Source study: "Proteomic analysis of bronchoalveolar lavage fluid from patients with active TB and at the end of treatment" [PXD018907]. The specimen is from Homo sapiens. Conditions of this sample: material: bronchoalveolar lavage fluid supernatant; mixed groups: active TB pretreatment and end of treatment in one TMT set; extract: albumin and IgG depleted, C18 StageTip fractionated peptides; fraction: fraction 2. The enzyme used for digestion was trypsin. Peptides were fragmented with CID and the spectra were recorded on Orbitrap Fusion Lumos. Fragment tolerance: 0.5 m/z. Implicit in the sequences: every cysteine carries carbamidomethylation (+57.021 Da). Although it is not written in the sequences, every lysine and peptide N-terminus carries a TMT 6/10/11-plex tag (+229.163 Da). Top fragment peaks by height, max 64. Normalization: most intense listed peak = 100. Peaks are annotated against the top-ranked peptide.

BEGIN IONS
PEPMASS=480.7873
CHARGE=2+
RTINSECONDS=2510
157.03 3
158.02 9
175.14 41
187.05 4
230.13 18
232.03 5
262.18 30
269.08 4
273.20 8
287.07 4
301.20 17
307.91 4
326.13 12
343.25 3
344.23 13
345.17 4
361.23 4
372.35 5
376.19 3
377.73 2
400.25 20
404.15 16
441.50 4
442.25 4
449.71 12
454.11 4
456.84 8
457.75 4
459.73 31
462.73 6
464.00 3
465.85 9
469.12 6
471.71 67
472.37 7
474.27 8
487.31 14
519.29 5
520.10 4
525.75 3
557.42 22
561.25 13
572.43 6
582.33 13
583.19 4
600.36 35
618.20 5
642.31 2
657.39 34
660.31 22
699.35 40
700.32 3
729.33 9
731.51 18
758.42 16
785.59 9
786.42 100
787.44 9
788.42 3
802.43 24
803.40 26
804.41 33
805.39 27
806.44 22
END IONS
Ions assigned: 175.14 = y1; 262.18 = y2; 361.23 = y3; 561.25 = y5; 660.31 = y6; 301.20 = b1; 400.25 = b2; 600.36 = b4; 699.35 = b5; 786.42 = b6; 157.03 = y1-H2O; 158.02 = y1-NH3; 343.25 = y3-H2O; 344.23 = y3-NH3; 642.31 = y6-H2O; 582.33 = b4-H2O; 273.20 = a1; 372.35 = a2; 758.42 = a6; 471.71 = precursor-H2O^2; 583.19 = b4-H2O isotope; 700.32 = b5 isotope; 787.44 = b6 isotope
Candidate: AVAEVSR, probability 99%
Mods: only the fixed ones | Molecular formula: C38[13C]4H74N11[15N]O13 | Monoisotopic mass: 959.5603 Da | Error: -0.2 ppm | Matched intensity: 52% | Cleavages seen: 5 of 6 | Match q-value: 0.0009 | Protein: Cytosolic phospholipase A2 beta (PLA2G4B, P0C869) | Protein positions: 2-8 | Species: Homo sapiens